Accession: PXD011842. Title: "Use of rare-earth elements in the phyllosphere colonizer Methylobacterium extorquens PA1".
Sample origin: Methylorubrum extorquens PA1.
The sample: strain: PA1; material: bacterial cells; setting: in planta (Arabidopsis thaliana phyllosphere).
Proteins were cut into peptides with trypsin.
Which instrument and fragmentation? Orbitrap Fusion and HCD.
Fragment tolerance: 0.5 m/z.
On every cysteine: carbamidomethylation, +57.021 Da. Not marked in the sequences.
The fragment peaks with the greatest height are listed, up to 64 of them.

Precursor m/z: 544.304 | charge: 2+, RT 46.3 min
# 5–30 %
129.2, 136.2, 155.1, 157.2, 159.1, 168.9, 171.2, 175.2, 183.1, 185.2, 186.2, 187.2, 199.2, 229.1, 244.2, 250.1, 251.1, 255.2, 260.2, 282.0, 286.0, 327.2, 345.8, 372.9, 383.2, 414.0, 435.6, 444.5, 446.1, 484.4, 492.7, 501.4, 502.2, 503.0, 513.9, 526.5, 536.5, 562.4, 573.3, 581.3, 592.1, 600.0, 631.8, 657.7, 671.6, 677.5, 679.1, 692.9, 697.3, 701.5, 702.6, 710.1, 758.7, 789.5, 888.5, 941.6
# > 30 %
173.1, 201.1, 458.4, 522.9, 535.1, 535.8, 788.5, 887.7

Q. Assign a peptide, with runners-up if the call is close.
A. AEVSGAEALLK (secure)

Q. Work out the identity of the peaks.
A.
| m/z | ion |
|---|---|
| 201.1 | b2 |
| 535.8 | precursor-H2O++ |
| 173.1 | a2 |
| 788.5 | y8 |
| 887.7 | y9 |
| 701.5 | y7 |
| 129.2 | y1-H2O |
| 260.2 | y2 |
| 789.5 | y8 M+1 |
| 697.3 | b8-H2O |
| 573.3 | y5 |
| 183.1 | b2-H2O |
| 888.5 | y9 M+1 |
| 941.6 | b10 |
| 444.5 | y4 or y9++ |
| 702.6 | y7 M+1 |

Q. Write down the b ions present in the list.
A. b2 and b10.